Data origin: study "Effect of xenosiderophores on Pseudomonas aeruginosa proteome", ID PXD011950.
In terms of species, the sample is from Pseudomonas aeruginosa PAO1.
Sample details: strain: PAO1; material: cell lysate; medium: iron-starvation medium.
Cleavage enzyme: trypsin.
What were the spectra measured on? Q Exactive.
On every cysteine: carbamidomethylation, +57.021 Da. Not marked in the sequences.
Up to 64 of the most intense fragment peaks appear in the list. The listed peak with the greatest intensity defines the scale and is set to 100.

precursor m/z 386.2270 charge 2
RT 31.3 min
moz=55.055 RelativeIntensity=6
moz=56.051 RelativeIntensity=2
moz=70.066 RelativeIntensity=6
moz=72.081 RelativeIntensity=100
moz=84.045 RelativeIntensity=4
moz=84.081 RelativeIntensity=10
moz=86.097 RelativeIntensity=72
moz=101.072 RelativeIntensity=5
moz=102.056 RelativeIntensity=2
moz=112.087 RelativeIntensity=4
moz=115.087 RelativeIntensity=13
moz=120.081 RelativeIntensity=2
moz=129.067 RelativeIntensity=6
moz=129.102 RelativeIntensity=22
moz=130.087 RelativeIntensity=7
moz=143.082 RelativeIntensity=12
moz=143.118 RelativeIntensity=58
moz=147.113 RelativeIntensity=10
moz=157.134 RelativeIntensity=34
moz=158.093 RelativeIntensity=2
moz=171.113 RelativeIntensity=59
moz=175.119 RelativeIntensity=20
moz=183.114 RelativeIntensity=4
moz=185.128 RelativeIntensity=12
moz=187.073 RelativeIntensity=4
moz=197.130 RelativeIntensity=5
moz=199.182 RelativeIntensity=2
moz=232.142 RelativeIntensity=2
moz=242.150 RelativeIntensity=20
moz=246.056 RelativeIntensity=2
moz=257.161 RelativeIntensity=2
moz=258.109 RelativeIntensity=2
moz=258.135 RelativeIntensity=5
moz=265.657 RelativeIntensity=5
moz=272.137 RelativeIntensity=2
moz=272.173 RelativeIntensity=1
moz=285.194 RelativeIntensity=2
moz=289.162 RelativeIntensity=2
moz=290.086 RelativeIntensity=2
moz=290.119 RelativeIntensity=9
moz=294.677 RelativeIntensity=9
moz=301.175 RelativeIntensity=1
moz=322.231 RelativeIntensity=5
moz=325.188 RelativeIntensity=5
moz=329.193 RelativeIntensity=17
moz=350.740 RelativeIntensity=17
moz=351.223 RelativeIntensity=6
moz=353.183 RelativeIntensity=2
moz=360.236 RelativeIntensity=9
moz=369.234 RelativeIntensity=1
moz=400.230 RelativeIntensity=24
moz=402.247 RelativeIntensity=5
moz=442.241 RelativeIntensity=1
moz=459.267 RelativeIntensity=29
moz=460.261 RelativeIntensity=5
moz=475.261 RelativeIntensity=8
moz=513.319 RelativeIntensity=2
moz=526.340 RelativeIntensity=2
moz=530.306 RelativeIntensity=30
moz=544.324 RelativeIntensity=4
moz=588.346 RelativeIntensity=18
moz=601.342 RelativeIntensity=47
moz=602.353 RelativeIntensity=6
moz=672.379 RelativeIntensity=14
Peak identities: 175.119 (y(1) +R), 289.162 (y(2) +N), 402.247 (y(3) +L), 459.267 (y(4) +G), 530.306 (y(5) +A), 265.657 (y(5)++), 601.342 (y(6) +A), 301.175 (y(6)++), 672.379 (y(7) +A), 171.113 (b(2) +VA), 242.150 (b(3) +A), 158.093 (y(1)-NH3), 272.137 (y(2)-NH3), 442.241 (y(4)-NH3), 143.118 (a(2)), 101.072 (internal AG-CO), 115.087 (internal AA-CO), 129.067 (internal AG), 143.082 (internal AA), 72.081 (V immonium), 86.097 (L/I immonium), 112.087 (R-NH3 immonium)
Interpretation: VAAAGLNR, probability 99%
Elemental formula: C32H58N12O10
Monoisotopic mass: 770.4399 Da
Intensity explained: 63%
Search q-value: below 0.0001
Measured neutral mass: 770.439 Da